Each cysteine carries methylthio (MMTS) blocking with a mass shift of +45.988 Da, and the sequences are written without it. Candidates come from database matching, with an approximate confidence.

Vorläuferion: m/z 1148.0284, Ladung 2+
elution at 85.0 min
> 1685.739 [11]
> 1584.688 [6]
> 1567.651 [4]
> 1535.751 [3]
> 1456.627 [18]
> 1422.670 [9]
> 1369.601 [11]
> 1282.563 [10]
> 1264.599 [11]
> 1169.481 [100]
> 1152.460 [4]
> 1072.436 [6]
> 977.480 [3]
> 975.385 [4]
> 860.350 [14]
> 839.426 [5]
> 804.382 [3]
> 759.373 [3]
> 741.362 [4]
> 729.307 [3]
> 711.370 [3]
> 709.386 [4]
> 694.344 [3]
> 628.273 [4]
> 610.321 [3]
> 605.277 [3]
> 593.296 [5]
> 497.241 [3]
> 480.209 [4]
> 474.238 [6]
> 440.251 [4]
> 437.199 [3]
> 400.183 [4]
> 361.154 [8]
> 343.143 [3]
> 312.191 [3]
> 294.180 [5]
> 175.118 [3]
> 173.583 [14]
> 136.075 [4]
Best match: LDGNPLTQSSLPPDMYECLR
Reliability: near certain
Mass error: +1.8 ppm
Share of listed intensity explained: 76%
Precursor neutral mass: 2294.042 Da
Residues whose order the peaks leave open: L1-N4, Y16-E17, C18-L19
Explained peaks: 136.075 = immonium Y, 175.118 = y1, 294.180 = internal-PLT-H2O, 312.191 = internal-PLT, 400.183 = b4, 437.199 = y3, 440.251 = internal-PLTQ, 480.209 = b5-NH3, 497.241 = b5, 593.296 = b6-NH3, 610.321 = b6, 694.344 = b7-NH3, 711.370 = b7, 729.307 = y5, 839.426 = b8, 860.350 = y6, 975.385 = y7, 1072.436 = y8, 1152.460 = y9-NH3, 1169.481 = y9, 1282.563 = y10, 1369.601 = y11, 1456.627 = y12, 1567.651 = y13-NH3, 1584.688 = y13, 1685.739 = y14

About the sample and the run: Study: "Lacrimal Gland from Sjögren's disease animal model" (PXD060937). The biological source of the sample is Mus musculus. Sample conditions: material: lacrimal gland; strain: NOR/LtJ (NOD-derived); health: Sjögren's disease model (dry eye); time: 38 weeks of age; extract: urea lysate, S-Trap tryptic digest. Proteolysis was carried out with trypsin. Instrument: Orbitrap Fusion ETD (fragmentation by HCD).